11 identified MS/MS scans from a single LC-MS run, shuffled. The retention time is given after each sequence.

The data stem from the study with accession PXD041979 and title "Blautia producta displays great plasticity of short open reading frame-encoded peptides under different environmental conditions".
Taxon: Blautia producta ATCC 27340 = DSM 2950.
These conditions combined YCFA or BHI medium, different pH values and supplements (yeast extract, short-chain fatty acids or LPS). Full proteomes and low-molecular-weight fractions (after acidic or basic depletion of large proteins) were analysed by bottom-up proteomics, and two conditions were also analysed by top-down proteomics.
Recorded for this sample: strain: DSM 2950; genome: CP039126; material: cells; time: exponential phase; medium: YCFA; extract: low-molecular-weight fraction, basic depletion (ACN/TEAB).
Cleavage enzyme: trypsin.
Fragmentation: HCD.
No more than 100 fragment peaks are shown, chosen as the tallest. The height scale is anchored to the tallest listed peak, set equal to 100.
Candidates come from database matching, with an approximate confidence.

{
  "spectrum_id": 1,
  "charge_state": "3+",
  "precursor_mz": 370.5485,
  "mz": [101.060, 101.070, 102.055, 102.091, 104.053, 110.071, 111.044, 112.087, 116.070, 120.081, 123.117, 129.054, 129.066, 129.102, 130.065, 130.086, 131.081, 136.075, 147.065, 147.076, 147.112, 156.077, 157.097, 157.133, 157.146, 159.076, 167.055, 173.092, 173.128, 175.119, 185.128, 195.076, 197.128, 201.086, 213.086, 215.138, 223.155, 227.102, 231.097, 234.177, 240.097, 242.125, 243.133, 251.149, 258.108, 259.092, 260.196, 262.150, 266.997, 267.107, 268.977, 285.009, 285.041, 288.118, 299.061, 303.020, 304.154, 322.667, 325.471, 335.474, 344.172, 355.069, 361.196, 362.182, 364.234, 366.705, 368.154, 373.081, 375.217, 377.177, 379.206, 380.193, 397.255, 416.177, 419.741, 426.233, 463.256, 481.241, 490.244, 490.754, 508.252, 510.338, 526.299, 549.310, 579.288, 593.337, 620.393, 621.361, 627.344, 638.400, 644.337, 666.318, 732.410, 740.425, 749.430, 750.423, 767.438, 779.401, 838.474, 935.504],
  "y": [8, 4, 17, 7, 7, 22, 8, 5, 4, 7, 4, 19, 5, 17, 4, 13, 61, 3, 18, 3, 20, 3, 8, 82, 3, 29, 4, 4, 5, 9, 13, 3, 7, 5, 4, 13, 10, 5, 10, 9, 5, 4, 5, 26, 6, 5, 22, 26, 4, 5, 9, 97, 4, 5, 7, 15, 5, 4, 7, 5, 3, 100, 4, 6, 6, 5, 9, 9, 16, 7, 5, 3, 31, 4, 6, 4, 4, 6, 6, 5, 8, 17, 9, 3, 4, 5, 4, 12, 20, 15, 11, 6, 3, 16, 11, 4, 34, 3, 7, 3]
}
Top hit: ALSAEQLHIK - secure
Fragment annotation: y1+ (147.112), y2+ (260.196), y3+ (397.255), y4+ (510.338), y5+ (638.400), y6+ (767.438), y7+ (838.474), y7++ (419.741), y8++ (463.256), b2+ (185.128), y1-H2O+ (129.102), y1-NH3+ (130.086), y6-H2O+ (749.430), y6-H2O++ (375.217), a2+ (157.133), SAE internal (288.118), LHI internal (364.234), QLH internal (379.206), SAEQ internal (416.177), EQLH internal (508.252), Q immonium (101.070), E immonium (102.055), H immonium (110.071)
Retention time: 42.1 min

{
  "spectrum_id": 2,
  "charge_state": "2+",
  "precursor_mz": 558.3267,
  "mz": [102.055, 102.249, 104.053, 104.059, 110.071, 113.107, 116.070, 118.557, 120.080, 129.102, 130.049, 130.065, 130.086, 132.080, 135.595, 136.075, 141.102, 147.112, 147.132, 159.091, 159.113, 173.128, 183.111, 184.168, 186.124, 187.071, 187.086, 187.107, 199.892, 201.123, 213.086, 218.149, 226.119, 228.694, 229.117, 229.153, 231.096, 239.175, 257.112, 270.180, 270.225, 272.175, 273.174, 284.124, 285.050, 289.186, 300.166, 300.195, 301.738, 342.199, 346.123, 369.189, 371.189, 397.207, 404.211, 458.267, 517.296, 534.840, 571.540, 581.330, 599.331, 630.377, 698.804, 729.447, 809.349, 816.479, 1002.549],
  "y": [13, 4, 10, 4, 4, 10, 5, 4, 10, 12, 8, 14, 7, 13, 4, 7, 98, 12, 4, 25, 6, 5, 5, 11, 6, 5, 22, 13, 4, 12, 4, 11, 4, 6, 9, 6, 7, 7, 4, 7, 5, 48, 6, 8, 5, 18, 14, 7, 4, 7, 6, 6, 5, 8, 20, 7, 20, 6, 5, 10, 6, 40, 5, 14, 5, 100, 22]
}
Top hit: IWSVLLDAAK - secure
Fragment annotation: y1+ (147.112), y2+ (218.149), y3+ (289.186), y4+ (404.211), y5+ (517.296), y6+ (630.377), y7+ (729.447), y8+ (816.479), y9+ (1002.549), b2+ (300.166), y1-H2O+ (129.102), y1-NH3+ (130.086), y2-NH3+ (201.123), b3-H2O+ (369.189), a2+ (272.175), SV-CO internal (159.113), DA internal (187.071), SV internal (187.107), LD internal (229.117), LLD internal (342.199), LDAA internal (371.189), W immonium (159.091)
Retention time: 92.7 min

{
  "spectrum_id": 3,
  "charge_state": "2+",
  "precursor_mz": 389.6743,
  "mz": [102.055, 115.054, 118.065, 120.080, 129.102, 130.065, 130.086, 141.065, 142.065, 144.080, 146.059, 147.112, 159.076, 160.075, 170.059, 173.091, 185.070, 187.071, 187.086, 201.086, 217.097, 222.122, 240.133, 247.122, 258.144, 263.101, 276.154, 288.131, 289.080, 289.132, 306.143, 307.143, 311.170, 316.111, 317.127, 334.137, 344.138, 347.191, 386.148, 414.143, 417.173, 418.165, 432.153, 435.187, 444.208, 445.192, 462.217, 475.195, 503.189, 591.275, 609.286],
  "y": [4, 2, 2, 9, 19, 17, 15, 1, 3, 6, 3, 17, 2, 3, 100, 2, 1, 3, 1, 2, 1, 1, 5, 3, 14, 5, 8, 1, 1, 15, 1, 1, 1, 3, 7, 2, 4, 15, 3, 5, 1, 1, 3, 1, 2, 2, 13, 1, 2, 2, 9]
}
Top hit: EGNMAEK - probable
Fragment annotation: y1+ (147.112), y2+ (276.154), y3+ (347.191), b2+ (187.071), b4+ (432.153), b5+ (503.189), y1-H2O+ (129.102), y1-NH3+ (130.086), y2-H2O+ (258.144), b4-H2O+ (414.143), a1+ (102.055), a2+ (159.076), a5+ (475.195), NMA internal (317.127)
Retention time: 48.0 min

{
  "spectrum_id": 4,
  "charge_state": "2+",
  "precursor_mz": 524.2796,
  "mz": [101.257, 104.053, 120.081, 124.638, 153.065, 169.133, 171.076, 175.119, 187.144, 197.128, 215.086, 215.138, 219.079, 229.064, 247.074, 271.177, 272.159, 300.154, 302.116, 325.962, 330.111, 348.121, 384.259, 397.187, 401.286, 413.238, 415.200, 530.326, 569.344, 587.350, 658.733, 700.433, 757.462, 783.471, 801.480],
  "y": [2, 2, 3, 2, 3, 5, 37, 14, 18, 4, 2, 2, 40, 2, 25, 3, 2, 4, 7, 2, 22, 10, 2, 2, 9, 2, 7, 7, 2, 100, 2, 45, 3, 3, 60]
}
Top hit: DMTIGELLR - secure
Fragment annotation: y1+ (175.119), y3+ (401.286), y4+ (530.326), y5+ (587.350), y6+ (700.433), y7+ (801.480), b2+ (247.074), b3+ (348.121), y2-NH3+ (271.177), y3-NH3+ (384.259), y5-H2O+ (569.344), y7-H2O+ (783.471), b2-H2O+ (229.064), b3-H2O+ (330.111), a2+ (219.079), TI-CO internal (187.144), TI-H2O internal (197.128), TI internal (215.138), TIG internal (272.159), IGE internal (300.154), IGEL internal (413.238), M immonium (104.053)
Retention time: 98.0 min

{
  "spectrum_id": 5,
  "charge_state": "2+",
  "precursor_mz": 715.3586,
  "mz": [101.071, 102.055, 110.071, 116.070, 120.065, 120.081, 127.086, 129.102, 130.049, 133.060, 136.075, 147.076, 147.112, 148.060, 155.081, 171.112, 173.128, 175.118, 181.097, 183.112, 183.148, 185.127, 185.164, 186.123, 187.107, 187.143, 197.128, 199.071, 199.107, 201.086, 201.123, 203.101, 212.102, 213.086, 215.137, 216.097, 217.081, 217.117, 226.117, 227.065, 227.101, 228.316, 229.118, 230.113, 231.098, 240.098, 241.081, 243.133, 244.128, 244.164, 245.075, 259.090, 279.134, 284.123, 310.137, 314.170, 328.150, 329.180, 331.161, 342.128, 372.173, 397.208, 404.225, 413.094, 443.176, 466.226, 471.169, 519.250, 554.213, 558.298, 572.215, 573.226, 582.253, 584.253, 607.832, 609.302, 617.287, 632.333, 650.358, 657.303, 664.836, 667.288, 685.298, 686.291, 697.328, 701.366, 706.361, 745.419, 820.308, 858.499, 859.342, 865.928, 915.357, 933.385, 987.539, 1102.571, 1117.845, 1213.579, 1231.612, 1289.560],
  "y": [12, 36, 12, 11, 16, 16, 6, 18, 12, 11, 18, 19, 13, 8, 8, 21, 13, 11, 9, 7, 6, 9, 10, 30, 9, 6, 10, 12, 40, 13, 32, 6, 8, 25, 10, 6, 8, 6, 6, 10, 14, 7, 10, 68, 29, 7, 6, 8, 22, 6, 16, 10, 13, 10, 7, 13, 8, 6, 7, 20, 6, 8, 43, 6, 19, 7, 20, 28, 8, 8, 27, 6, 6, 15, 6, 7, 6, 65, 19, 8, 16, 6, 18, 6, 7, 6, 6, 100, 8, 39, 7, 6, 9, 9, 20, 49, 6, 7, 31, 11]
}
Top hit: TPEDEIILDATGR - probable
Fragment annotation: y1+ (175.118), y4+ (404.225), y5+ (519.250), y6+ (632.333), y7+ (745.419), y8+ (858.499), y9+ (987.539), y10+ (1102.571), y11+ (1231.612), y12++ (664.836), b2+ (199.107), b3+ (328.150), b4+ (443.176), b5+ (572.215), b6+ (685.298), b2-H2O+ (181.097), b3-H2O+ (310.137), b5-H2O+ (554.213), b6-H2O+ (667.288), a2+ (171.112), a6+ (657.303), precursor-H2O++ (706.361), ATG-H2O internal (212.102), ATG internal (230.113), PED internal (342.128), PEDE internal (471.169), PEDEI internal (584.253), E immonium (102.055)
Retention time: 84.2 min

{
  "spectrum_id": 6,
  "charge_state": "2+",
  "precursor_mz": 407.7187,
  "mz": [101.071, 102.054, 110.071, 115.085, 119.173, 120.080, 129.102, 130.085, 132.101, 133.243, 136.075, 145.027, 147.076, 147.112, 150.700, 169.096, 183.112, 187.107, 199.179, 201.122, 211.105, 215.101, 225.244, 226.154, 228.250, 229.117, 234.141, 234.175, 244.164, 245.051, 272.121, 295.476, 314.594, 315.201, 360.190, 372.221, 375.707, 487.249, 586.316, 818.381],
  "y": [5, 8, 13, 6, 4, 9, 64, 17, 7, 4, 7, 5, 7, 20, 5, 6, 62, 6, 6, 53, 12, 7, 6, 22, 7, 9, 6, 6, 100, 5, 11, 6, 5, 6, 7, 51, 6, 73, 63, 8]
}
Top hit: EVVDGAPK - secure
Fragment annotation: y1+ (147.112), y2+ (244.164), y3+ (315.201), y4+ (372.221), y5+ (487.249), y6+ (586.316), b2+ (229.117), y1-H2O+ (129.102), y1-NH3+ (130.085), y2-H2O+ (226.154), b2-H2O+ (211.105), a1+ (102.054), a2+ (201.122), AP internal (169.096), VD-CO internal (187.107), VD internal (215.101), VDG internal (272.121)
Retention time: 25.0 min

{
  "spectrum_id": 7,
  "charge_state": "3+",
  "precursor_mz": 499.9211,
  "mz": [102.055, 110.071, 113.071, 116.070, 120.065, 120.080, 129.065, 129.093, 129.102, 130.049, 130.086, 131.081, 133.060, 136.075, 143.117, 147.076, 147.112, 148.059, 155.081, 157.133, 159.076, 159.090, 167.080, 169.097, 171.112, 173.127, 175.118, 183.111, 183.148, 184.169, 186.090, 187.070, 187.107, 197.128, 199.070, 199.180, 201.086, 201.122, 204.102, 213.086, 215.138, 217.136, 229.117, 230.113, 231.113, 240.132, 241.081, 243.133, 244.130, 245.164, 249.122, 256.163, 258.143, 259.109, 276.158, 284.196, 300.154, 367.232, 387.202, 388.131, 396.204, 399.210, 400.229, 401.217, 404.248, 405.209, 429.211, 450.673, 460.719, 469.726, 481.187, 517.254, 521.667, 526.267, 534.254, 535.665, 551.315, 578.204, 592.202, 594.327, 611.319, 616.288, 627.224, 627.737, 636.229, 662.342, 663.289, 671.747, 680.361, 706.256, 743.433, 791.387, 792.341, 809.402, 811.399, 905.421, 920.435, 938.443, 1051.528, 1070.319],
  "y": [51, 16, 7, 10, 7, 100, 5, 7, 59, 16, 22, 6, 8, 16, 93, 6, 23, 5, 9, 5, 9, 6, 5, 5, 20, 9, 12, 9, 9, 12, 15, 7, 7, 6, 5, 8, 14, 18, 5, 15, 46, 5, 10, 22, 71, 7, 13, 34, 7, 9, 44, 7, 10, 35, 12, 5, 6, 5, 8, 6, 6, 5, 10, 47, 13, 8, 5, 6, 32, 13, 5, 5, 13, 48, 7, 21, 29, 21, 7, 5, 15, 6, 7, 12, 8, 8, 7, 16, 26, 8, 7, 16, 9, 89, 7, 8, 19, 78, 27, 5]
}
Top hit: EFGIIEEEFKEK - secure
Fragment annotation: y1+ (147.112), y2+ (276.158), y3+ (404.248), y4+ (551.315), y5+ (680.361), y6+ (809.402), y6++ (405.209), y7+ (938.443), y7++ (469.726), y8+ (1051.528), y8++ (526.267), y10++ (611.319), y1-H2O+ (129.102), y1-NH3+ (130.086), y2-H2O+ (258.143), y5-H2O+ (662.342), y6-H2O+ (791.387), y6-H2O++ (396.204), y7-H2O+ (920.435), y7-H2O++ (460.719), b2-H2O+ (259.109), b4-H2O+ (429.211), a1+ (102.055), a2+ (249.122), GI-CO internal (143.117), GI internal (171.112), IE-CO internal (215.138), IE internal (243.133), GII internal (284.196), EEE internal (388.131), EEFK internal (534.254), F immonium (120.080)
Retention time: 77.1 min

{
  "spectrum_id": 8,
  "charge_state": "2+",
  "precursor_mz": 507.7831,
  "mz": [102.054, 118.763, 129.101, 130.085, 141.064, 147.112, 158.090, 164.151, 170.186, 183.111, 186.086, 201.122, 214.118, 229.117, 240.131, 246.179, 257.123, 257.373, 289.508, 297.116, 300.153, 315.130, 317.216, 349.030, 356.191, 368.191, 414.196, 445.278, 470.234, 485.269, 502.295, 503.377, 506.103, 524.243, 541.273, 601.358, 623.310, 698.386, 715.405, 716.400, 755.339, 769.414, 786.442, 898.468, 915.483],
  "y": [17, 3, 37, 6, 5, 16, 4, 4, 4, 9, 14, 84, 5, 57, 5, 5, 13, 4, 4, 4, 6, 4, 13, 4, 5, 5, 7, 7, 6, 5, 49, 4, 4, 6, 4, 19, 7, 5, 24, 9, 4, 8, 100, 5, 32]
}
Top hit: VEANVGQAVK - secure
Fragment annotation: y1+ (147.112), y2+ (246.179), y3+ (317.216), y4+ (445.278), y5+ (502.295), y6+ (601.358), y7+ (715.405), y8+ (786.442), y9+ (915.483), b2+ (229.117), b3+ (300.153), b4+ (414.196), y1-H2O+ (129.101), y1-NH3+ (130.085), y5-NH3+ (485.269), y8-NH3+ (769.414), a2+ (201.122), AN-CO internal (158.090), AN internal (186.086), NV internal (214.118), GQA internal (257.123), EAN-H2O internal (297.116), EAN internal (315.130), VGQA internal (356.191), E immonium (102.054)
Retention time: 30.1 min

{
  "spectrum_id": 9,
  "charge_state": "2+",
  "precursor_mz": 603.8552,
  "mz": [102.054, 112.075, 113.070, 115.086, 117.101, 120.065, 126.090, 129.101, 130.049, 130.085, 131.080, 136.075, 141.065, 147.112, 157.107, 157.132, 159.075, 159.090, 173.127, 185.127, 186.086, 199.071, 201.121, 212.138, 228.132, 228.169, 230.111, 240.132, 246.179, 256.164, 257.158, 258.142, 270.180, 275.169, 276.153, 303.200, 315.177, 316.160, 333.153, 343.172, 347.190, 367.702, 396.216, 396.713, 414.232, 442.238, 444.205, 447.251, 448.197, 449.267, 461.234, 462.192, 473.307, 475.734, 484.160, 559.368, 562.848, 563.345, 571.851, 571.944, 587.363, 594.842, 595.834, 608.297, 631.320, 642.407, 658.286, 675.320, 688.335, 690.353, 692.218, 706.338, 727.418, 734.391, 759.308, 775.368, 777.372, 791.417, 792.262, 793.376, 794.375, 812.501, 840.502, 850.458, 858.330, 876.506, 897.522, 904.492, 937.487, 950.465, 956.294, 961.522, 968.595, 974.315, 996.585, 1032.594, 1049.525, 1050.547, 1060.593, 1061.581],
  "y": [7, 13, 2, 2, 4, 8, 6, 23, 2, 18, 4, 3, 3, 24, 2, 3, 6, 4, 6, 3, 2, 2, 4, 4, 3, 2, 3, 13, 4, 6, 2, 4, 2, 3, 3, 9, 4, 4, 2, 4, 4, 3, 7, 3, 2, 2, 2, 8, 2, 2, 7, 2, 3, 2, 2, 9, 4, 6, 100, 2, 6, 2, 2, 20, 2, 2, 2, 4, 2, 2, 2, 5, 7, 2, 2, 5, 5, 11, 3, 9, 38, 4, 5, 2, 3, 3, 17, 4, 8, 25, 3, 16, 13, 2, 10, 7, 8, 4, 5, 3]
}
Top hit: RIFGIM(+15.99)GLGVK - secure
Fragment annotation: y1+ (147.112), y2+ (246.179), y3+ (303.200), y5+ (473.307), b5+ (587.363), b6+ (734.391), b6++ (367.702), b7+ (791.417), b7++ (396.216), b8+ (904.492), b9+ (961.522), b10+ (1060.593), y1-H2O+ (129.101), y1-NH3+ (130.085), y2-H2O+ (228.169), b7-CH4SO+ (727.418), b8-CH4SO+ (840.502), b9-CH4SO+ (897.522), b10-CH4SO+ (996.585), a5+ (559.368), a8+ (876.506), a10+ (1032.594), precursor-CH4SO++ (571.851), precursor-H2O++ (594.842)
Retention time: 64.8 min

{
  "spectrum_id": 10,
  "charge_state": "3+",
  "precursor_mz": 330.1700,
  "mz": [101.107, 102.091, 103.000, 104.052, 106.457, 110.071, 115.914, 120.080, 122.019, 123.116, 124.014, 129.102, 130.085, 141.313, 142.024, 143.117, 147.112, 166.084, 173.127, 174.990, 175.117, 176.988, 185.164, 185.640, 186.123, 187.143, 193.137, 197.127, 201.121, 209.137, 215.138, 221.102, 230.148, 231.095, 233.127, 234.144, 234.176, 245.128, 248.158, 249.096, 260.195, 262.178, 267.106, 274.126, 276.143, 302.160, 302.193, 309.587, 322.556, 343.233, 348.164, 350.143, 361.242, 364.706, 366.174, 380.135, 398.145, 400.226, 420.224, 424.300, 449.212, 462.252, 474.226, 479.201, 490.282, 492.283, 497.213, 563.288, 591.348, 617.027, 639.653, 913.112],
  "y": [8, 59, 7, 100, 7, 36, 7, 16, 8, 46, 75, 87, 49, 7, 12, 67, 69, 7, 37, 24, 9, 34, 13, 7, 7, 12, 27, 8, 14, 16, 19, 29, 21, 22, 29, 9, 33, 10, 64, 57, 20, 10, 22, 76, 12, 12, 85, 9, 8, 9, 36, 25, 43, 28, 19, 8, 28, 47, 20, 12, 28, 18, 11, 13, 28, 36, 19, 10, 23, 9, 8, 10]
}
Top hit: MEHVMLTK - secure
Fragment annotation: y1+ (147.112), y2+ (248.158), y3+ (361.242), y4+ (492.283), y5+ (591.348), y6++ (364.706), b3+ (398.145), b4+ (497.213), y1-H2O+ (129.102), y1-NH3+ (130.085), y2-H2O+ (230.148), y3-H2O+ (343.233), y7-H2O++ (420.224), b3-H2O+ (380.135), b4-H2O+ (479.201), EHV-H2O internal (348.164), EHV internal (366.174), K immonium (101.107), M immonium (104.052), H immonium (110.071)
Retention time: 30.7 min

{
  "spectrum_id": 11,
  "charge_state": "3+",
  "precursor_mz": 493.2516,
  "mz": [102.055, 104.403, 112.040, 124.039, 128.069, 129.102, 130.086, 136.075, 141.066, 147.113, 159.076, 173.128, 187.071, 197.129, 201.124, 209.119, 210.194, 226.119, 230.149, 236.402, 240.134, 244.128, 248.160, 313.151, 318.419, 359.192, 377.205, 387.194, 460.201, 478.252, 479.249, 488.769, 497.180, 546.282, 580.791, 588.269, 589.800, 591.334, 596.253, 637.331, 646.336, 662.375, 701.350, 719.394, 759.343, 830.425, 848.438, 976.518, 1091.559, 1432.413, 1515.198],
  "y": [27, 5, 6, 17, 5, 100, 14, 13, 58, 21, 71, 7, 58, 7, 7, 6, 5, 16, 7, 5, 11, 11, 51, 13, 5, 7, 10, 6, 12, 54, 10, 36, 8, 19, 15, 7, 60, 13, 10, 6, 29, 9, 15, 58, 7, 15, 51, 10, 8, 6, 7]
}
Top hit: GEISDKEGAITETK - secure
Fragment annotation: y1+ (147.113), y2+ (248.160), y3+ (377.205), y4+ (478.252), y5+ (591.334), y6+ (662.375), y7+ (719.394), y8+ (848.438), y9++ (488.769), y10+ (1091.559), y10++ (546.282), y11++ (589.800), y12++ (646.336), b2+ (187.071), b7+ (759.343), y1-H2O+ (129.102), y1-NH3+ (130.086), y2-H2O+ (230.149), y3-H2O+ (359.192), y8-H2O+ (830.425), y11-H2O++ (580.791), y12-H2O++ (637.331), a2+ (159.076), IS-CO internal (173.128), IS internal (201.124), DK internal (244.128), SDKE internal (460.201), E immonium (102.055)
Retention time: 32.8 min